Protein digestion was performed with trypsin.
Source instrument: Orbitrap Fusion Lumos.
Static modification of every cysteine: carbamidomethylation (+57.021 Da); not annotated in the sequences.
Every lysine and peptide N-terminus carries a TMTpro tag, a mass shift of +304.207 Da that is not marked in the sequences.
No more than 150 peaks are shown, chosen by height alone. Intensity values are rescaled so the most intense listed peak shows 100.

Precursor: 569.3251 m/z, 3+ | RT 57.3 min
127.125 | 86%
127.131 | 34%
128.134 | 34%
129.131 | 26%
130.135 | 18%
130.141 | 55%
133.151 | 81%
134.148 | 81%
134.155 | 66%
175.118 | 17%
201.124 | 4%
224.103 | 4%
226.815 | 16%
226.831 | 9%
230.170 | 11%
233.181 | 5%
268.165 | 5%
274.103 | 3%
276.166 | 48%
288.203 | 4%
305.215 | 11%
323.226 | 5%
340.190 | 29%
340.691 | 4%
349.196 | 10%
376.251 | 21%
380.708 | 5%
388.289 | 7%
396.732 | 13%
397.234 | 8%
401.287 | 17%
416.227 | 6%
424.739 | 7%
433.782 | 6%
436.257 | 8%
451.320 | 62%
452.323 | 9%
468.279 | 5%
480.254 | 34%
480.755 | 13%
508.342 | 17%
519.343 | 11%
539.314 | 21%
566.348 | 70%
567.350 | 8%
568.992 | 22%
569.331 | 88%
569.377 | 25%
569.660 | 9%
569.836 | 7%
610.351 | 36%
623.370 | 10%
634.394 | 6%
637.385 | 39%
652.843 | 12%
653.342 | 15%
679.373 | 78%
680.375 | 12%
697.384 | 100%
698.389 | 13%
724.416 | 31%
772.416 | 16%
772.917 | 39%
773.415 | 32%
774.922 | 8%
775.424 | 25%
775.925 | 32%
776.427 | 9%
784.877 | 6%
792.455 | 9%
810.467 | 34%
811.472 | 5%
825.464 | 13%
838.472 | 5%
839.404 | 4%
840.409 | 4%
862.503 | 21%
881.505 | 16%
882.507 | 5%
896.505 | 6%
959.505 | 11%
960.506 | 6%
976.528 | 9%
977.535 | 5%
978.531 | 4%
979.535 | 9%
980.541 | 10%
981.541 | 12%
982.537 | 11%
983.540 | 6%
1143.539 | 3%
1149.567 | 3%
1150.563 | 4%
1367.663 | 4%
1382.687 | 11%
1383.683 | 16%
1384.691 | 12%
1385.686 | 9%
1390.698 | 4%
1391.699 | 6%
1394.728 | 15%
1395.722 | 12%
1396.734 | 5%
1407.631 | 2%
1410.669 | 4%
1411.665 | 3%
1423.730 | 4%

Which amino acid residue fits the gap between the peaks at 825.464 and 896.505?
The gap amounts to 71.041; the matching residue is alanine (A) at residue mass 71.037.

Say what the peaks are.
- 451.320: y1
- 566.348: y2
- 637.385: y3
- 724.416: y4
- 825.464: y5
- 896.505: y6
- 376.251: b1
- 539.314: b2
- 610.351: b3
- 697.384: b4
- 810.467: b5
- 881.505: b6
- 679.373: b4-H2O
- 792.455: b5-H2O
- 201.124: int(SL)
- 274.103: int(SAD)
- 305.215: cleaved tag
- 127.125: reporter ion
- 127.131: reporter ion
- 128.134: reporter ion
- 129.131: reporter ion
- 130.135: reporter ion
- 130.141: reporter ion
- 133.151: reporter ion
- 134.148: reporter ion
- 134.155: reporter ion
- 452.323: y1 M+1
- 567.350: y2 M+1
- 680.375: b4-H2O M+1
- 698.389: b4 M+1
- 811.472: b5 M+1
- 882.507: b6 M+1

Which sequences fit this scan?
AYASLATSADK
Est. probability: 0.99

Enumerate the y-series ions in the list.
y1, y2, y3, y4, y5 and y6.

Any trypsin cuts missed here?
None present.